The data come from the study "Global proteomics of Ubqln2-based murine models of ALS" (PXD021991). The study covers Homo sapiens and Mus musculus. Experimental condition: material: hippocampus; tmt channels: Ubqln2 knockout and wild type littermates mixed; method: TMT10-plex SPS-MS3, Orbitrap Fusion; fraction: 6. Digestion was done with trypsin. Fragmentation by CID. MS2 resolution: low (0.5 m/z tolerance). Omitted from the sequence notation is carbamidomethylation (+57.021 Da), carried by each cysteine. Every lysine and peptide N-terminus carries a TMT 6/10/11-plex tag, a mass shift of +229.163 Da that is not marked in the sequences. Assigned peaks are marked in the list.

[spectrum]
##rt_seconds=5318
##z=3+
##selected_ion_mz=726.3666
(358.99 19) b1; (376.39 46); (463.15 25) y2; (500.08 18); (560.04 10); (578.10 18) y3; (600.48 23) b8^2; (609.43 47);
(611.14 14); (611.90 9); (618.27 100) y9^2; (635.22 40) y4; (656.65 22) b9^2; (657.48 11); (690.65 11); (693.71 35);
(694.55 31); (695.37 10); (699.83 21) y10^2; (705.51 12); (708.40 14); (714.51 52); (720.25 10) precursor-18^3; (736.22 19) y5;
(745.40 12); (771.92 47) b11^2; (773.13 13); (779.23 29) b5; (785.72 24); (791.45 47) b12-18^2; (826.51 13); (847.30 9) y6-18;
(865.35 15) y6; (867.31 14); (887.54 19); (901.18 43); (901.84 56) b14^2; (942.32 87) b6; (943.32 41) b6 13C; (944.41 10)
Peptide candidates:
* EPPPEYPCIETGDSK (near certain)
Modifications: only the fixed ones | Calculated mass: 2176.0764 Da | Backbone bonds with an ion: 10 of 14 | Species: Mus musculus | Measured neutral mass: 2176.078 Da | Residues the ladder does not order: P2-E5, P7-C8